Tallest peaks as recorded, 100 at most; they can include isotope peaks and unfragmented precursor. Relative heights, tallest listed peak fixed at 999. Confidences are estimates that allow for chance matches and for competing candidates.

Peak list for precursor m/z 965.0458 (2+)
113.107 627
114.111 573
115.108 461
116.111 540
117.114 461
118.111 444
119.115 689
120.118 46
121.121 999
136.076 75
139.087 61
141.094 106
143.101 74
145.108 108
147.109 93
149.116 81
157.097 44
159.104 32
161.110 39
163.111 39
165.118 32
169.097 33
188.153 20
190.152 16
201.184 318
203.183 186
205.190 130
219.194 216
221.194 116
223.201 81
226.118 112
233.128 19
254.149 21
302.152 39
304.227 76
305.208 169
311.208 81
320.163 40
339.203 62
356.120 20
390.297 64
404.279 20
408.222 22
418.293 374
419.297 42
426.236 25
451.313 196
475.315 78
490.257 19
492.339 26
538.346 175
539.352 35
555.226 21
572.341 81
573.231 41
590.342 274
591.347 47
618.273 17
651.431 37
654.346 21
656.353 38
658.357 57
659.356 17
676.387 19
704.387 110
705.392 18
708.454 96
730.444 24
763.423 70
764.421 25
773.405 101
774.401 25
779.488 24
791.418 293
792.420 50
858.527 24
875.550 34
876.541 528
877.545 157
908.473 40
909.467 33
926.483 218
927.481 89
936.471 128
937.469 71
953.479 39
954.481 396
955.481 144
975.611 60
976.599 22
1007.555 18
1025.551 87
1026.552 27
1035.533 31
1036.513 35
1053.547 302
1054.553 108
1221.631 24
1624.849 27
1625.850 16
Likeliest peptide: (itraq8)-LGDNSYVPAGLSK(itraq8) (near certain, 99%)
Modifications: an iTRAQ 8-plex tag on the N-terminus and an iTRAQ 8-plex tag on K13
Theoretical neutral mass: 1928.0829 Da
Backbone bonds with an ion: 12 of 12
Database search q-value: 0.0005
From protein: Uncharacterized protein (PHATR_46917, B5Y470)
Protein positions: 64-76
Organism: Phaeodactylum tricornutum
Peak annotations: 113.107 reporter, 114.111 reporter, 115.108 reporter, 116.111 reporter, 117.114 reporter, 118.111 reporter, 119.115 reporter, 120.118 reporter, 121.121 reporter, 136.076 Y immonium, 169.097 internal PA, 226.118 internal PAG, 339.203 internal PAGL, 390.297 a1, 418.293 b1, 419.297 b1 isotope, 426.236 internal PAGLS, 451.313 y1, 475.315 b2, 538.346 y2, 539.352 y2 isotope, 572.341 b3-H2O, 590.342 b3, 591.347 b3 isotope, 651.431 y3, 676.387 a4, 704.387 b4, 705.392 b4 isotope, 708.454 y4, 763.423 a5, 764.421 a5 isotope, 773.405 b5-H2O, 779.488 y5, 791.418 b5, 792.420 b5 isotope, 858.527 y6-H2O, 876.541 y6, 877.545 y6 isotope, 926.483 a6, 927.481 a6 isotope, 936.471 b6-H2O, 937.469 b6-H2O isotope, 954.481 b6, 955.481 b6 isotope, 975.611 y7, 1025.551 a7, 1026.552 a7 isotope, 1035.533 b7-H2O, 1036.513 b7-NH3, 1053.547 b7, 1054.553 b7 isotope, 1221.631 b9

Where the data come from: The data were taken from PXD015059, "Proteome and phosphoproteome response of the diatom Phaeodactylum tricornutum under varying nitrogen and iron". Taxon: Phaeodactylum tricornutum. Sample conditions: material: cells. Proteins were proteolysed with trypsin. Data were collected on LTQ Orbitrap Velos.